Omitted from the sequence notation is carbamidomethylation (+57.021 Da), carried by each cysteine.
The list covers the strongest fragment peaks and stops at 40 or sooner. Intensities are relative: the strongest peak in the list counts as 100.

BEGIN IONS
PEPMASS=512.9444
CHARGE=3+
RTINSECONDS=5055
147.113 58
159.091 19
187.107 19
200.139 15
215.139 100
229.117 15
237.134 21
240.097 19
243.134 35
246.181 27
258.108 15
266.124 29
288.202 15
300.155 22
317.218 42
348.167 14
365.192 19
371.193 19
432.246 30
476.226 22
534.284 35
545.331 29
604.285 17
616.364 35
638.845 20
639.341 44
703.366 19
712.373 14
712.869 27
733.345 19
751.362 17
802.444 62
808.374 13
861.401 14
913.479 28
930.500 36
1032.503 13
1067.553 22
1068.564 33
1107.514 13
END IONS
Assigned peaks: 147.113 [y1 +K] | 246.181 [y2 +V] | 317.218 [y3 +A] | 432.246 [y4 +D] | 545.331 [y5 +I] | 616.364 [y6 +A] | 802.444 [y7 +W] | 930.500 [y8 +Q] | 1067.553 [y9 +H] | 534.284 [y9++] | 712.373 [y12++ +EQV] | 243.134 [b2 +LE] | 371.193 [b3 +Q] | 913.479 [y8-NH3] | 638.845 [y11-H2O++] | 639.341 [y11-NH3++] | 703.366 [y12-H2O++] | 215.139 [a2] | 229.117 [internal ID] | 237.134 [internal VH] | 240.097 [internal EQ-H2O] | 258.108 [internal EQ] | 266.124 [internal HQ] | 300.155 [internal AID] | 365.192 [internal QVH] | 159.091 [imm(W)]
First choice: LEQVHQWAIDAVK (confident)
PTMs: none; Precursor mass error: +1.1 ppm; Explained intensity: 76%; Bonds covered: 12 of 12; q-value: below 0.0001; Measured neutral mass: 1535.811 Da; Order taken from the database: none

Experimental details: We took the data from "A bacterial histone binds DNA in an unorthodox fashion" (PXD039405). Conditions of this sample: organism: Bdellovibrio bacteriovorus; material: cells; extract: whole cell extract; method: Q Exactive, HCD, 120 min gradient. Proteolysis was carried out with trypsin. Method used for fragmentation: HCD.